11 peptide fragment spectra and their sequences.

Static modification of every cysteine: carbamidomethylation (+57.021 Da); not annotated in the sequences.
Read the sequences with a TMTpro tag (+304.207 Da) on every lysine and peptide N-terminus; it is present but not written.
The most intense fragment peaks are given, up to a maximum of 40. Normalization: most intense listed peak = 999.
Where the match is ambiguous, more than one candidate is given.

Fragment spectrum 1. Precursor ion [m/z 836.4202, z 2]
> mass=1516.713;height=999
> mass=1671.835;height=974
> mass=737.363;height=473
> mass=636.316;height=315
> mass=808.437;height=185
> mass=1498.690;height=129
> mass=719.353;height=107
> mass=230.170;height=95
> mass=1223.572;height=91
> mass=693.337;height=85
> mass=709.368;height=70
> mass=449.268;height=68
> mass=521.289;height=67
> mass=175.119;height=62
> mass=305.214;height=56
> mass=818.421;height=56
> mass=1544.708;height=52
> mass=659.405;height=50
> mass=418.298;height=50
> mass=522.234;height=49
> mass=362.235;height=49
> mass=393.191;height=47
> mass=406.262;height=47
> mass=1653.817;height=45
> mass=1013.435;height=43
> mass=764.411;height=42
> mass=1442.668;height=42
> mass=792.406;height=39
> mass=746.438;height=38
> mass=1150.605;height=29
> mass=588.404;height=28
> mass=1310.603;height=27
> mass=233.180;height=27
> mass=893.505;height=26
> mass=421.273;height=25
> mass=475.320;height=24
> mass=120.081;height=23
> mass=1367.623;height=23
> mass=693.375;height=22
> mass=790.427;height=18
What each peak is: y1 +R 175.119, y3 +MS 393.191, y4 +E 522.234, y8 1013.435, y10 +PI 1223.572, y11 +S 1310.603, b1 +G 362.235, b2 +S 449.268, b4 +PI 659.405, b5 +S 746.438, b6 +F 893.505, b8 +QE 1150.605, a2 421.273, precursor 1671.835, F immonium 120.081, tag ion 305.214
Leading candidate: GSPISFQEEMSR
How sure: fairly high

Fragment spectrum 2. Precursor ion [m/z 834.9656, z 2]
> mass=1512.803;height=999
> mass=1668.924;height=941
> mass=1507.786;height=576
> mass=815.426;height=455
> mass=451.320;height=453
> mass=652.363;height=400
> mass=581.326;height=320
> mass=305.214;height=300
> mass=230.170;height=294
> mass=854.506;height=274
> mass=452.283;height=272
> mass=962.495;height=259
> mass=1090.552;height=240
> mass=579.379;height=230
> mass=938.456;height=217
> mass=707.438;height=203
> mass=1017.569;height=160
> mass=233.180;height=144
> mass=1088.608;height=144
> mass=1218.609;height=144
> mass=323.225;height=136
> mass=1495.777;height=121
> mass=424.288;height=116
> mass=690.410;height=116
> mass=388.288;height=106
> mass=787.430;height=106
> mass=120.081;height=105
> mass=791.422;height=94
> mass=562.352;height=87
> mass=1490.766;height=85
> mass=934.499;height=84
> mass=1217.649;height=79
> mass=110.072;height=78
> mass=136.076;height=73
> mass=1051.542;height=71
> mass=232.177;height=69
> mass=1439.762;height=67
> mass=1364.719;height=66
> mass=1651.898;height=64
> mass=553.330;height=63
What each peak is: y1 +K 451.320, y2 +Q 579.379, y3 +Q 707.438, y4 +F 854.506, y5 +Y 1017.569, y6 +A 1088.608, y7 +E 1217.649, b1 +F 452.283, b2 +E 581.326, b3 +A 652.363, b4 +Y 815.426, b5 +F 962.495, b6 +Q 1090.552, b7 +Q 1218.609, y2-NH3 562.352, y3-NH3 690.410, a1 424.288, a2 553.330, a4 787.430, a5 934.499, precursor 1668.924, F immonium 120.081, Y immonium 136.076, tag ion 305.214
Leading candidate: FEAYFQQK
How sure: high

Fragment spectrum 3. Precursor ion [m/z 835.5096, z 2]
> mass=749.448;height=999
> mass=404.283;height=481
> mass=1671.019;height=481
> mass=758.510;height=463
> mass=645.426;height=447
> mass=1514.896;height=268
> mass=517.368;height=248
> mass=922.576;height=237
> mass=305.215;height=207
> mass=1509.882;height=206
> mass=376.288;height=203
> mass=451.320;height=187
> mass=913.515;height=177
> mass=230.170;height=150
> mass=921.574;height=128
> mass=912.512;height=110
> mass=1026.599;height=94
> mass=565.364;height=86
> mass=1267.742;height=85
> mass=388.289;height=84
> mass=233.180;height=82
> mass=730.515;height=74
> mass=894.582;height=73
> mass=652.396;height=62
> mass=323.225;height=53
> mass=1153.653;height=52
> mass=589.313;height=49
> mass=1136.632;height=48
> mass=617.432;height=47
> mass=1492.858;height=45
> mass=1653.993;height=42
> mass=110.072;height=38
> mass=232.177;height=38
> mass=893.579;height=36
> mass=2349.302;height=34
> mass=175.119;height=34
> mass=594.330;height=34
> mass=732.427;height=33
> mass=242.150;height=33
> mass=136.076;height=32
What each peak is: y1 +K 451.320, y2 +N 565.364, y3 +S 652.396, y4 +P 749.448, y5 +Y 912.512, y7 +QL 1153.653, b1 +V 404.283, b2 +L 517.368, b3 +Q 645.426, b4 +L 758.510, b5 +Y 921.574, y4-NH3 732.427, y7-NH3 1136.632, a1 376.288, a3 617.432, a4 730.515, a5 893.579, internal LQ 242.150, Y immonium 136.076, tag ion 305.215
Leading candidate: VLQLYPSNK
How sure: high

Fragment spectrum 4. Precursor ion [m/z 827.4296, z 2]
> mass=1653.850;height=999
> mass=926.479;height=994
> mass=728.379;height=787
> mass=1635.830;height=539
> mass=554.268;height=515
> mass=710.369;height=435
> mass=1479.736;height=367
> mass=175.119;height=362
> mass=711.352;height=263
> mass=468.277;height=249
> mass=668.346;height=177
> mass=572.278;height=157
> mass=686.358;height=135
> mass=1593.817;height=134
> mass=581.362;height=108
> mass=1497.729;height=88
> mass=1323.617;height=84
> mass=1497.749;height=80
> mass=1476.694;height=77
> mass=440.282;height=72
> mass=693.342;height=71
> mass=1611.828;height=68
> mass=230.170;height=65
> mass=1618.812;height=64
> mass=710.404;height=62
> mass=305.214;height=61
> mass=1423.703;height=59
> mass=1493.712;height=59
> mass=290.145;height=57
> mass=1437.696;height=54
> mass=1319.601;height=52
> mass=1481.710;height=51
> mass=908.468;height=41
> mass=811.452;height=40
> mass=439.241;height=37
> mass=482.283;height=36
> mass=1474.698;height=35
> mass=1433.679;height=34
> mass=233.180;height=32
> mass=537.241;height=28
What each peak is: y1 +R 175.119, y2 +D 290.145, y6 728.379, b1 +Y 468.277, b2 +I 581.362, b3 +E 710.404, b4 +T 811.452, b5 +D 926.479, b10 1479.736, y6-H2O 710.369, y6-NH3 711.352, b5-H2O 908.468, a1 440.282, precursor 1653.850, internal PANR 439.241, internal PANRD 554.268, tag ion 305.214
Leading candidate: YIETDPANRDR
How sure: high

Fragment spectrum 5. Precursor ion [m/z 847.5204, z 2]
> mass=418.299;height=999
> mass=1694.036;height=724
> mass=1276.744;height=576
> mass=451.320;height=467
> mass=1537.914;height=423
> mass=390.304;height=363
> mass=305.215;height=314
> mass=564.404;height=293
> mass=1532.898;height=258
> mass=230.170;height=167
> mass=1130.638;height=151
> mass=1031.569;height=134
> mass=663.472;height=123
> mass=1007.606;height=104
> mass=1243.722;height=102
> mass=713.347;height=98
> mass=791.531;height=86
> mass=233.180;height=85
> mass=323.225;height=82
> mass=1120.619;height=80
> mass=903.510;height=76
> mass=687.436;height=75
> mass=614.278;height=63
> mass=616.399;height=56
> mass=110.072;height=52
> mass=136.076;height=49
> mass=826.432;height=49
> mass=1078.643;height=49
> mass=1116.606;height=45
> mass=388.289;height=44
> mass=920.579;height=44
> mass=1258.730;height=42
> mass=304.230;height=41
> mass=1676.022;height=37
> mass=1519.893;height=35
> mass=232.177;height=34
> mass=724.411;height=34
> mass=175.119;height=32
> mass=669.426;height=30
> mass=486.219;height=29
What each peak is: y1 +K 451.320, y2 +I 564.404, y3 +V 663.472, y4 +Q 791.531, y5 +E 920.579, y6 +S 1007.606, y7 +A 1078.643, y9 +PT 1276.744, b1 +L 418.299, b3 +PT 616.399, b4 +A 687.436, b6 +SE 903.510, b7 +Q 1031.569, b8 +V 1130.638, b9 +I 1243.722, y9-H2O 1258.730, b4-H2O 669.426, a1 390.304, precursor 1694.036, internal PTASE 486.219, internal PTASEQ 614.278, tag ion 305.215
Leading candidate: LPTASEQVIK
How sure: high

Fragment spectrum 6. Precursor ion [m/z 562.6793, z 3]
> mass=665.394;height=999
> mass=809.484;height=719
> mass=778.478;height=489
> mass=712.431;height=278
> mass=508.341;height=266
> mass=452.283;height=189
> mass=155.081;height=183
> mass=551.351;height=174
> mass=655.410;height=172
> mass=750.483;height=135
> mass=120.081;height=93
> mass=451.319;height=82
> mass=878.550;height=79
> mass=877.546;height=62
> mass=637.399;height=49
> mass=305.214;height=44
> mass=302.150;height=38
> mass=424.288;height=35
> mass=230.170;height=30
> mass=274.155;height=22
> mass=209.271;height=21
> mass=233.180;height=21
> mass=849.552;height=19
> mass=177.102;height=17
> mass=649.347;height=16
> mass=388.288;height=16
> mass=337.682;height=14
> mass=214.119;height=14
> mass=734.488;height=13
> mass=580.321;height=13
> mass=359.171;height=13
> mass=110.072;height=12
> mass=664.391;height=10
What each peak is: y1 +K 451.319, y2 +G 508.341, y3 +F 655.410, y4 +G 712.431, y5 +P 809.484, b1 +F 452.283, b2 +V 551.351, b3 +N 665.394, b4 +I 778.478, b5 +V 877.546, a1 424.288, a3 637.399, a4 750.483, a5 849.552, internal PG 155.081, internal VN 214.119, internal PGF 302.150, internal PGFG 359.171, F immonium 120.081, tag ion 305.214
Leading candidate: FVNIVPGFGK
How sure: high

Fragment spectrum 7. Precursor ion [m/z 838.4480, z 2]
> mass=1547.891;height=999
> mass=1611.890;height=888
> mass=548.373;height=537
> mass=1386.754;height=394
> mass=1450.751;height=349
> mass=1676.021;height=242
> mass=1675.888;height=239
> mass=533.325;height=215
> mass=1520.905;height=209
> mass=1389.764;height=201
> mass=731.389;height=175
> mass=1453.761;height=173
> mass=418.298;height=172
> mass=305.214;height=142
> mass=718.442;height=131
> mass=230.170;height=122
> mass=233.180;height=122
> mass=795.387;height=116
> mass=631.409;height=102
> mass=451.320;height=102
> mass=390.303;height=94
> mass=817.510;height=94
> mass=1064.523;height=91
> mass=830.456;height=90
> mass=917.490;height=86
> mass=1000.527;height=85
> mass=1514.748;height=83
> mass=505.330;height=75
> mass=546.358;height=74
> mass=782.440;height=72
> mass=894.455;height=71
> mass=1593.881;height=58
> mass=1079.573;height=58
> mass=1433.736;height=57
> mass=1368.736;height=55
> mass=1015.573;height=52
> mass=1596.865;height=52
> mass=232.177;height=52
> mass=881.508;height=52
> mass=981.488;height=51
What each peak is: y1 +K 451.320, y2 +P 548.373, y4 +SM(ox) 782.440, y5 +V 881.508, b1 +L 418.298, b2 +D 533.325, b4 +M(ox)D 795.387, b5 +V 894.455, b6 +S 981.488, y3-CH4SO 631.409, y4-CH4SO 718.442, y5-CH4SO 817.510, y7-CH4SO 1079.573, b4-CH4SO 731.389, b5-CH4SO 830.456, b6-CH4SO 917.490, b7-CH4SO 1064.523, a1 390.303, a2 505.330, precursor 1675.888, tag ion 305.214
Leading candidate: LDM(ox)DVSM(ox)PK
How sure: high

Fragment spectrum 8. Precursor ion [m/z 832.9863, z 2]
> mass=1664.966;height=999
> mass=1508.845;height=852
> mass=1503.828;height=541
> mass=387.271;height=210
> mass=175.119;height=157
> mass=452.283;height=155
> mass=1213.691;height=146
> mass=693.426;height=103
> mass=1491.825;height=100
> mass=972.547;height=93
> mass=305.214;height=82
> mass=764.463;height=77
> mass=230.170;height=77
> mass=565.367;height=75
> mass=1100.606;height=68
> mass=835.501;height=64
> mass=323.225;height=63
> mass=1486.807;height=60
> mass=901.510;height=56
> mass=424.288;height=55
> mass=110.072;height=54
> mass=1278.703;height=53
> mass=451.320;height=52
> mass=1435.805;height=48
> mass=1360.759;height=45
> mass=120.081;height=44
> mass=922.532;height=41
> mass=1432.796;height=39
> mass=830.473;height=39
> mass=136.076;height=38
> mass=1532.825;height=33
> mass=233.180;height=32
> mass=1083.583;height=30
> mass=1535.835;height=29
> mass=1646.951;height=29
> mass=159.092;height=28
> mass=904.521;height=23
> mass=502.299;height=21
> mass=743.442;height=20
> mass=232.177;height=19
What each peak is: y1 +R 175.119, y3 +LV 387.271, y4 +D 502.299, y6 +LQ 743.442, y7 +S 830.473, y8 +A 901.510, y9 +A 972.547, y10 +Q 1100.606, y11 +L 1213.691, b1 +F 452.283, b2 +L 565.367, b3 +Q 693.426, b4 +A 764.463, b5 +A 835.501, b6 +S 922.532, b9 +LQD 1278.703, y10-NH3 1083.583, b6-H2O 904.521, a1 424.288, precursor 1664.966, F immonium 120.081, tag ion 305.214
Leading candidate: FLQAASLQDLVR
How sure: high

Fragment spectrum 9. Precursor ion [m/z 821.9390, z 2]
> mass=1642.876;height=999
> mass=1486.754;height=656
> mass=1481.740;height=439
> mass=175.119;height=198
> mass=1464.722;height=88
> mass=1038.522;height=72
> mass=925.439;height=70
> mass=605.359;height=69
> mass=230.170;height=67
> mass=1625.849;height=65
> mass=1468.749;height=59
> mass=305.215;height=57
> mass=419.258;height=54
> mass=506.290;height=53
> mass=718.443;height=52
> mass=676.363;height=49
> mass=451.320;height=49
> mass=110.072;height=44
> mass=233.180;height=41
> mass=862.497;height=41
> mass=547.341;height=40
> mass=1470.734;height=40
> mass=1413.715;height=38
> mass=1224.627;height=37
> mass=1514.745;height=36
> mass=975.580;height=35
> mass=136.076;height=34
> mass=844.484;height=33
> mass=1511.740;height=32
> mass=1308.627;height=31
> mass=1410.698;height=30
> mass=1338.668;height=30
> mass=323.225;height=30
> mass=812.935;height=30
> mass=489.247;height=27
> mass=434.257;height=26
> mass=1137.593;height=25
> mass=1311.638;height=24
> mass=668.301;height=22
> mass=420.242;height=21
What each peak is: y1 +R 175.119, y5 668.301, y8 +GSL 925.439, y9 +L 1038.522, y10 +V 1137.593, y11 +S 1224.627, b1 +N 419.258, b2 +S 506.290, b3 +V 605.359, b4 +L 718.443, b6 +GS 862.497, b7 +L 975.580, b11 1468.749, b6-H2O 844.484, precursor-H2O 2+ 812.935, precursor 1642.876, Y immonium 136.076, tag ion 305.215
Leading candidate: NSVLGSLYSQDR
How sure: high

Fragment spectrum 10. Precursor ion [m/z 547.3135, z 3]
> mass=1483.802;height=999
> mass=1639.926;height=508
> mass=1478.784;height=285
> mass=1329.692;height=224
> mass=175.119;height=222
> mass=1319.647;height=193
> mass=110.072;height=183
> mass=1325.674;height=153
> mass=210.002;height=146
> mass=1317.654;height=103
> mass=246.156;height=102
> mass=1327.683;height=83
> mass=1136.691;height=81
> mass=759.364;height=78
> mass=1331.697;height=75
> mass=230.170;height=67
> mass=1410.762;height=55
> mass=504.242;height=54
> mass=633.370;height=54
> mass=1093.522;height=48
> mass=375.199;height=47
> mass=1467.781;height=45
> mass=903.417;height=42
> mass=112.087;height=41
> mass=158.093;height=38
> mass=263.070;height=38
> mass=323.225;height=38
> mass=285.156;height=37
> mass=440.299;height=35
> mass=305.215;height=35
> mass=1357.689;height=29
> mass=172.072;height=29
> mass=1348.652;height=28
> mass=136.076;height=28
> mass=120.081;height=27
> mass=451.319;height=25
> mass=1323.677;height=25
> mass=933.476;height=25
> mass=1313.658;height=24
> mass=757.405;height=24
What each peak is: y1 +R 175.119, y3 +AE 375.199, y4 +E 504.242, y8 903.417, b3 2+ +KAA 440.299, b5 +QE 1136.691, b6 2+ +E 633.370, y1-NH3 158.093, precursor 1639.926, R-NH3 immonium 112.087, tag ion 305.215
Leading candidate: KAAQEEAER
How sure: fairly high

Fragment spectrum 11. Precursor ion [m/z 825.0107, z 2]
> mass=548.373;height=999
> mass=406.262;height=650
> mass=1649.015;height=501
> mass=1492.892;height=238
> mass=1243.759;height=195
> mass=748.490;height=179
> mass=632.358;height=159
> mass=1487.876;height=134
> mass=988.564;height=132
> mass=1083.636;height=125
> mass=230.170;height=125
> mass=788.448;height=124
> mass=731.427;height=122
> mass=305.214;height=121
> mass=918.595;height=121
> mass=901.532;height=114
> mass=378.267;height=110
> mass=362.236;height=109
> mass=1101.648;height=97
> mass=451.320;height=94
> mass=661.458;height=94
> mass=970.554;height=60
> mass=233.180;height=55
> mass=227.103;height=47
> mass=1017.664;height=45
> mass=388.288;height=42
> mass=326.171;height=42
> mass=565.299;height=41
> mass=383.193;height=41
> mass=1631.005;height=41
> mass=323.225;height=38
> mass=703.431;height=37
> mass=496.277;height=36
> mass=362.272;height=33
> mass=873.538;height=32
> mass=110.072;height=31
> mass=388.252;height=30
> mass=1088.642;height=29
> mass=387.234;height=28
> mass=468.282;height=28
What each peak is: y1 +K 451.320, y2 +P 548.373, y3 +L 661.458, y4 +S 748.490, y6 +GI 918.595, y7 +V 1017.664, y9 +PE 1243.759, b1 +T 406.262, b3 +PE 632.358, b4 +V 731.427, b5 +G 788.448, b6 +I 901.532, b7 +S 988.564, b8 +L 1101.648, b7-H2O 970.554, b8-H2O 1083.636, a1 378.267, a4 703.431, a6 873.538, precursor 1649.015, internal PE 227.103, internal PEV 326.171, internal PEVG 383.193, internal PEVGI 496.277, tag ion 305.214
Leading candidate: TPEVGISLPK
How sure: high

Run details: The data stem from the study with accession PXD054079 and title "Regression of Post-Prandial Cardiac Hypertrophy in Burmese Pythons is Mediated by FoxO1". The sample comes from Python bivittatus. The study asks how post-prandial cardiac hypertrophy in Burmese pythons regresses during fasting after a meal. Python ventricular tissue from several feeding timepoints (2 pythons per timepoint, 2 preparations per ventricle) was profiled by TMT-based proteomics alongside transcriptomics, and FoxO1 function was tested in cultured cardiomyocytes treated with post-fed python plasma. Proteolysis: trypsin. Measurements were performed with Q Exactive HF-X as the instrument. Where isotope peaks gave a fragment's charge, it was converted to its singly charged m/z.